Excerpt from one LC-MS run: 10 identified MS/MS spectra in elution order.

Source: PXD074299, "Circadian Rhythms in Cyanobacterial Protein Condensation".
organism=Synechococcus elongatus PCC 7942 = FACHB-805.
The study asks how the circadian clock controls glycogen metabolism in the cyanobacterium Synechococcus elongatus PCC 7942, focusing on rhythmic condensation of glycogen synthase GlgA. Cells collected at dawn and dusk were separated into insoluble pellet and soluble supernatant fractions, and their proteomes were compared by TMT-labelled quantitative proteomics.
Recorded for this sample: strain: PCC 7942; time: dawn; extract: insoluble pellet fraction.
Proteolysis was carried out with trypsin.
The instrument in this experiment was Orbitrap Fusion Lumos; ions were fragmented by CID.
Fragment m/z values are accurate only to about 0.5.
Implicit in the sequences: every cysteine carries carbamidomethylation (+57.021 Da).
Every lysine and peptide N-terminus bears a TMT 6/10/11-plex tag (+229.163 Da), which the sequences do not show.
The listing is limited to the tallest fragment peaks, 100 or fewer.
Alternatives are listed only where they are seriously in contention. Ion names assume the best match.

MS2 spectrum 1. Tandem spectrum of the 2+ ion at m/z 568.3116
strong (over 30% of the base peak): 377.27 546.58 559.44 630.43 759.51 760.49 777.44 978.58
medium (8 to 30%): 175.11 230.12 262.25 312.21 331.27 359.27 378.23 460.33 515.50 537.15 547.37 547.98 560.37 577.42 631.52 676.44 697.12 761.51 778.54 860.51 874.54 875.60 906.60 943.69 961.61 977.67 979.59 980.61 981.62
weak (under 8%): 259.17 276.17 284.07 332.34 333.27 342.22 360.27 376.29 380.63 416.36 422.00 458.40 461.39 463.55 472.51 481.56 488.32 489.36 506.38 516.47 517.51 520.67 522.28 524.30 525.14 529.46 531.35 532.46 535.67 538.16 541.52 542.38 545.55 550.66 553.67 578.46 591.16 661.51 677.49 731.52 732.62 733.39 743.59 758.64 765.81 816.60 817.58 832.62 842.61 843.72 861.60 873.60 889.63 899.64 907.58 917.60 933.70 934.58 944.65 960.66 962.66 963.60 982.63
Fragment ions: {"175.11": "y1", "276.17": "y2", "377.27": "y3", "506.38": "y4", "577.42": "y5", "676.44": "y6", "777.44": "y7", "359.27": "b1", "460.33": "b2", "630.43": "b4", "759.51": "b5", "860.51": "b6", "961.61": "b7", "259.17": "y2-NH3", "488.32": "y4-H2O", "842.61": "b6-H2O", "331.27": "a1", "531.35": "a3", "731.52": "a5", "378.23": "y3 13C", "461.39": "b2 13C", "578.46": "y5 13C", "631.52": "b4 13C", "677.49": "y6 13C", "760.49": "b5 13C", "778.54": "y7 13C", "843.72": "b6-H2O 13C", "861.60": "b6 13C", "962.66": "b7 13C"}
Best hit: ETVAETTR - 99%
Intensity explained: 43% | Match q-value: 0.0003 | Order taken from the database: none

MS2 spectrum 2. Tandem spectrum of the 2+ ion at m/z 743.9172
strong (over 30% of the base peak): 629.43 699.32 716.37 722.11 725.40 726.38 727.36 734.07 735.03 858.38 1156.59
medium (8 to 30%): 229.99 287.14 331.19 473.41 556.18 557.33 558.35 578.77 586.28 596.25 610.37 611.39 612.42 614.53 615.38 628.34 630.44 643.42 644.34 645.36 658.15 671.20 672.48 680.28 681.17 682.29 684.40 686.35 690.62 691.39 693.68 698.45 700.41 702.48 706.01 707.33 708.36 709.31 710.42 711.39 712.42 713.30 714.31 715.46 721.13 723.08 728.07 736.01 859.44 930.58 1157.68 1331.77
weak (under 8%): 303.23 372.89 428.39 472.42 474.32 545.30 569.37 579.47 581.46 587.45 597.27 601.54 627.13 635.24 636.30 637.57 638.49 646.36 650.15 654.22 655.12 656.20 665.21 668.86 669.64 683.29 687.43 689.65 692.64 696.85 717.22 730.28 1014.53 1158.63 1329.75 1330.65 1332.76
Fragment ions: {"473.41": "y2", "629.43": "y3", "372.89": "y4++", "859.44": "y5", "930.58": "y6", "1156.59": "y8", "578.77": "y8++", "331.19": "b1", "428.39": "b2", "557.33": "b3", "628.34": "b4", "858.38": "b6", "1014.53": "b7", "611.39": "y3-H2O", "612.42": "y3-NH3", "610.37": "b4-H2O", "725.40": "b5-H2O", "303.23": "a1", "735.03": "precursor-H2O++", "474.32": "y2 13C", "630.44": "y3 13C", "1157.68": "y8 13C"}
Best hit: TPEADDRPK - 99%
Intensity explained: 34% | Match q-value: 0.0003 | Order taken from the database: P8-K9

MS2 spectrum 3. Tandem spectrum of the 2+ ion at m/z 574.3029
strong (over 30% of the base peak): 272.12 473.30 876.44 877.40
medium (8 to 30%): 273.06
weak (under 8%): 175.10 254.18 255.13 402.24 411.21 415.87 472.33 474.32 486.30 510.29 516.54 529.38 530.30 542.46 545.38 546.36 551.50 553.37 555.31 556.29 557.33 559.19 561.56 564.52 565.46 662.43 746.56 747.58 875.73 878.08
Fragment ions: {"175.10": "y1", "272.12": "y2", "876.44": "b6", "255.13": "y2-NH3", "565.46": "precursor-H2O++", "877.40": "b6 13C"}
Best hit: MATEVDPR - 85%; else other - 15%
Intensity explained: 68% | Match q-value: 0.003 | Order taken from the database: M1-D6

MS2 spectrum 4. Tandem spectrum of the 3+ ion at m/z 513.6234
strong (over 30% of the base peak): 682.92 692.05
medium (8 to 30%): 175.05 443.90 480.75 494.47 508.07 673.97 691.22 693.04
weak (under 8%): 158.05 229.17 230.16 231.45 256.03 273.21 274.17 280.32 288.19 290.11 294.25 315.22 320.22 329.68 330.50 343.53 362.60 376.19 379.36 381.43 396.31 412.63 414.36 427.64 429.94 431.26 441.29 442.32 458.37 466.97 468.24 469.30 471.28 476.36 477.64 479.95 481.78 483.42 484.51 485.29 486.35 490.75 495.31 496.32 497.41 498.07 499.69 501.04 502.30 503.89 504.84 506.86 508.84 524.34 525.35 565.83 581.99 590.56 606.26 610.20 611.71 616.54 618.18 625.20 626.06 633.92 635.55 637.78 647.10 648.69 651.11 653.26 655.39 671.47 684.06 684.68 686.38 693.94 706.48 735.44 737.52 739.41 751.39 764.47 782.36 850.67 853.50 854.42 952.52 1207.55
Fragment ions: {"175.05": "y1", "524.34": "y4", "653.26": "y5", "782.36": "y6", "853.50": "y7", "952.52": "y8", "294.25": "b1++", "379.36": "b3++", "443.90": "b4++", "581.99": "b6++", "682.92": "b8++", "273.21": "y2-NH3", "673.97": "b8-H2O++", "525.35": "y4 13C", "854.42": "y7 13C"}
Best hit: KVAEEFSDR - 99%
Intensity explained: 37% | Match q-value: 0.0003 | Order taken from the database: S7-D8

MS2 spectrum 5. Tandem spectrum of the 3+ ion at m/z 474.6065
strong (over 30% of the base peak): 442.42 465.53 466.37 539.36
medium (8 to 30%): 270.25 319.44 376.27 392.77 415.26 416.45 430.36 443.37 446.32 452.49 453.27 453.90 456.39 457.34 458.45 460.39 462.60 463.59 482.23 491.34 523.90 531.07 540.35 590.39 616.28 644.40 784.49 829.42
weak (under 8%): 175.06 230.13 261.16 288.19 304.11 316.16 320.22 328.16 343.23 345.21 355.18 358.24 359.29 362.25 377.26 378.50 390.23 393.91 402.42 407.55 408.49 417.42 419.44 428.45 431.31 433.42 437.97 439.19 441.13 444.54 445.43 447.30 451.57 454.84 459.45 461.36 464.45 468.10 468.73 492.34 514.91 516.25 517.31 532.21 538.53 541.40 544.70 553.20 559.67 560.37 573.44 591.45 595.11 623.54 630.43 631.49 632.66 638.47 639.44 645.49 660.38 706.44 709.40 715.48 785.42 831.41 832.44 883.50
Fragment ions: {"376.27": "y1", "539.36": "y2", "270.25": "y2++", "638.47": "y3", "345.21": "b1", "784.49": "b5", "392.77": "b5++", "883.50": "b6", "442.42": "b6++", "523.90": "b7++", "377.26": "y1 13C", "540.35": "y2 13C", "639.44": "y3 13C", "785.42": "b5 13C"}
Best hit: DQPDVVYK - 95%
Intensity explained: 25% | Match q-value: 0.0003 | Order taken from the database: Q2-V5

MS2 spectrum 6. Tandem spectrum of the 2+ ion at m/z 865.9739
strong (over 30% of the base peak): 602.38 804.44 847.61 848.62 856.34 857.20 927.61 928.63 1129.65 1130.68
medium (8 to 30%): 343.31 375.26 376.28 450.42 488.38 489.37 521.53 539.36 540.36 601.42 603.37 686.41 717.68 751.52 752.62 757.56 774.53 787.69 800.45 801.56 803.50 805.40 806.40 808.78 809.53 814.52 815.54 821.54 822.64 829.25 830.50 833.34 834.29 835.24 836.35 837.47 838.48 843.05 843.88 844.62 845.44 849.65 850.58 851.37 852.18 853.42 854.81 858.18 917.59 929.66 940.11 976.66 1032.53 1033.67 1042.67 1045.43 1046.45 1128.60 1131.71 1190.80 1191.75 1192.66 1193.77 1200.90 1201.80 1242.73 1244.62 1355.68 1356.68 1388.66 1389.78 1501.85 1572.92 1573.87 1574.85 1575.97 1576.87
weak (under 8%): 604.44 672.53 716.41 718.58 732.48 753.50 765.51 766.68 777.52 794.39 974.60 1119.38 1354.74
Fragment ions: {"376.28": "y1", "539.36": "y2", "686.41": "y3", "757.56": "y4", "814.52": "y5", "927.61": "y6", "1042.67": "y7", "1129.65": "y8", "1244.62": "y9", "1388.66": "y11", "343.31": "b1", "602.38": "b4", "804.44": "b6", "917.59": "b7", "974.60": "b8", "1355.68": "b11", "540.36": "y2 13C", "603.37": "b4 13C", "805.40": "b6 13C", "815.54": "y5 13C", "928.63": "y6 13C", "1130.68": "y8 13C", "1356.68": "b11 13C", "1389.78": "y11 13C"}
Best hit: LGSDSDLGAFYK - 99%
Intensity explained: 38% | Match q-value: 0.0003 | Order taken from the database: G2-S3

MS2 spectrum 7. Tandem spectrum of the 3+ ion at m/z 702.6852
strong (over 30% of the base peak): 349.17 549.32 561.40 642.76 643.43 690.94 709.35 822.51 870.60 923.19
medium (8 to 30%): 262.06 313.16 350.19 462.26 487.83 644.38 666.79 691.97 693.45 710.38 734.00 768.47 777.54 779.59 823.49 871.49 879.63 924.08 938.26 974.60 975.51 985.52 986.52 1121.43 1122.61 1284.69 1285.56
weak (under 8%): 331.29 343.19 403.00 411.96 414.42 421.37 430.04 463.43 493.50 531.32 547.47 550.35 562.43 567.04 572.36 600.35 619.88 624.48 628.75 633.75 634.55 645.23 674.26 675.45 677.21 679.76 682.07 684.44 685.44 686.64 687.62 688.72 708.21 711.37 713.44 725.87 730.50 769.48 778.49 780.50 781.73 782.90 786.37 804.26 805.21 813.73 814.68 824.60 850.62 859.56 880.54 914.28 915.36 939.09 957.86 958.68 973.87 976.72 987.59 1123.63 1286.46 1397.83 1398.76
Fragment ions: {"262.06": "y2", "349.17": "y3", "462.26": "y4", "549.32": "y5", "709.35": "y6", "822.51": "y7", "985.52": "y8", "624.48": "y10++", "414.42": "b2", "572.36": "b4", "643.43": "b5", "730.50": "b6", "859.56": "b7", "974.60": "b8", "487.83": "b8++", "561.40": "b9++", "1284.69": "b10", "642.76": "b10++", "1397.83": "b11", "779.59": "b12++", "879.63": "b14++", "923.19": "b15++", "331.29": "y3-H2O", "531.32": "y5-H2O", "870.60": "b14-H2O++", "350.19": "y3 13C", "463.43": "y4 13C", "550.35": "y5 13C", "644.38": "b5 13C", "710.38": "y6 13C", "823.49": "y7 13C", "975.51": "b8 13C", "986.52": "y8 13C", "1285.56": "b10 13C"}
Best hit: ALGTASEDFYICSLSSR - 99%
Intensity explained: 61% | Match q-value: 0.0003 | Order taken from the database: A1-L2, G3-T4, S16-R17

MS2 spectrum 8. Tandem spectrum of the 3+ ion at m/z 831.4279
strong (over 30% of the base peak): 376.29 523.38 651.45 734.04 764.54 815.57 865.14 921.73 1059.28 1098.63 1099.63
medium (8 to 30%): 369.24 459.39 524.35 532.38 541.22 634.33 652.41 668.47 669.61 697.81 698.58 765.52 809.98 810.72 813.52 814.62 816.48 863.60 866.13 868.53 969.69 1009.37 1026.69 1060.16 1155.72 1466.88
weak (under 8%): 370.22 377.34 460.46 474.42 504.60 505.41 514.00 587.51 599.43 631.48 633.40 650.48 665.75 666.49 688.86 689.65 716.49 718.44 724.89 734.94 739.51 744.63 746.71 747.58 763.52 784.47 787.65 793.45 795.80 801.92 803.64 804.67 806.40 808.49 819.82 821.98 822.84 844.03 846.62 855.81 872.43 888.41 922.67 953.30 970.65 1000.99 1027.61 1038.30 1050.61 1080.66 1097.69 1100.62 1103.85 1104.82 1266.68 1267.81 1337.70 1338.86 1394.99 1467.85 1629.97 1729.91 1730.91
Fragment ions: {"376.29": "y1", "523.38": "y2", "651.45": "y3", "764.54": "y4", "863.60": "y5", "1026.69": "y6", "1155.72": "y7", "697.81": "y10++", "668.47": "b3", "739.51": "b4", "868.53": "b5", "969.69": "b6", "1098.63": "b7", "1266.68": "b9", "1337.70": "b10", "669.61": "b10++", "1466.88": "b11", "734.04": "b11++", "1629.97": "b12", "815.57": "b12++", "865.14": "b13++", "921.73": "b14++", "1059.28": "b16++", "505.41": "y2-H2O", "633.40": "y3-H2O", "650.48": "b3-H2O", "1080.66": "b7-H2O", "377.34": "y1 13C", "524.35": "y2 13C", "652.41": "y3 13C", "765.52": "y4 13C", "970.65": "b6 13C", "1027.61": "y6 13C", "1099.63": "b7 13C", "1267.81": "b9 13C", "1338.86": "b10 13C", "1467.85": "b11 13C"}
Best hit: YQFAETEPAAEYVLQM(ox)K - 99%
Intensity explained: 67% | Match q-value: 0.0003 | Order taken from the database: Y1-F3, P8-A9

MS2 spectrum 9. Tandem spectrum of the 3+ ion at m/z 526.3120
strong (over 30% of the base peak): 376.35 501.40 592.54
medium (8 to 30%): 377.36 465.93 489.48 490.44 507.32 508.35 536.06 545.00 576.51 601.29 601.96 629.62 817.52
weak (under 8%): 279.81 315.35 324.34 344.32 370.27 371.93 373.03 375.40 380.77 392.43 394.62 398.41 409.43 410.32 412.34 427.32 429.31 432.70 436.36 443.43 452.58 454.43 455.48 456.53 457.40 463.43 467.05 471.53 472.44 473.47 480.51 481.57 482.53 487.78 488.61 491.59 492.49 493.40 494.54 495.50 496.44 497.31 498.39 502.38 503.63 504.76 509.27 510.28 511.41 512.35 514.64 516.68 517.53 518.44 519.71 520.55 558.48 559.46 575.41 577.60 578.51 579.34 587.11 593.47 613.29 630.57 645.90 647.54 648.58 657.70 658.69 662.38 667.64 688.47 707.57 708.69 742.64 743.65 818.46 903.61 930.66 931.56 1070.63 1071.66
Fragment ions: {"376.35": "y1", "489.48": "y2", "576.51": "y3", "647.54": "y4", "324.34": "y4++", "688.47": "b4", "817.52": "b5", "409.43": "b5++", "930.66": "b6", "465.93": "b6++", "501.40": "b7++", "545.00": "b8++", "601.29": "b9++", "558.48": "y3-H2O", "1070.63": "b8-H2O", "536.06": "b8-H2O++", "592.54": "b9-H2O++", "377.36": "y1 13C", "577.60": "y3 13C", "648.58": "y4 13C", "818.46": "b5 13C", "931.56": "b6 13C", "1071.66": "b8-H2O 13C"}
Best hit: TVEEELASLK - 99%
Intensity explained: 65% | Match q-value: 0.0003 | Order taken from the database: T1-E4

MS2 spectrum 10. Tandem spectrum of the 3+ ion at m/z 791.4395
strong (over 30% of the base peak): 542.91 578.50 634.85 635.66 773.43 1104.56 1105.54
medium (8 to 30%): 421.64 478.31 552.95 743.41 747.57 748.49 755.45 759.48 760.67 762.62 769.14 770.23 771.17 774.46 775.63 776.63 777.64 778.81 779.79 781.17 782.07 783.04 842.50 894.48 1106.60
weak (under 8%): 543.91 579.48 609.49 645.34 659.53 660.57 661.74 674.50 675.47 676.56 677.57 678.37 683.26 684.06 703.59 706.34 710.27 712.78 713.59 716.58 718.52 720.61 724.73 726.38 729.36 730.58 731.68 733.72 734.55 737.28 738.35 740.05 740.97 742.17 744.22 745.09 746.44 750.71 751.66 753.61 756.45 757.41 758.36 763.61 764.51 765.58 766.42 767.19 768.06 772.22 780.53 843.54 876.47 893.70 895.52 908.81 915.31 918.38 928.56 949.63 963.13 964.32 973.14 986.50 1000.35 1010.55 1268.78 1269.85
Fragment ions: {"894.48": "y8", "1104.56": "y10", "552.95": "y10++", "743.41": "b6", "842.50": "b7", "478.31": "b8++", "542.91": "b9++", "578.50": "b10++", "1268.78": "b11", "634.85": "b11++", "744.22": "b6 13C", "843.54": "b7 13C", "895.52": "y8 13C", "1105.54": "y10 13C", "1269.85": "b11 13C"}
Best hit: ASQVGAVIEALPLPATTSFDR - 90%
Intensity explained: 40% | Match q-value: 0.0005 | Order taken from the database: A1-A6, P12-L13, P14-R21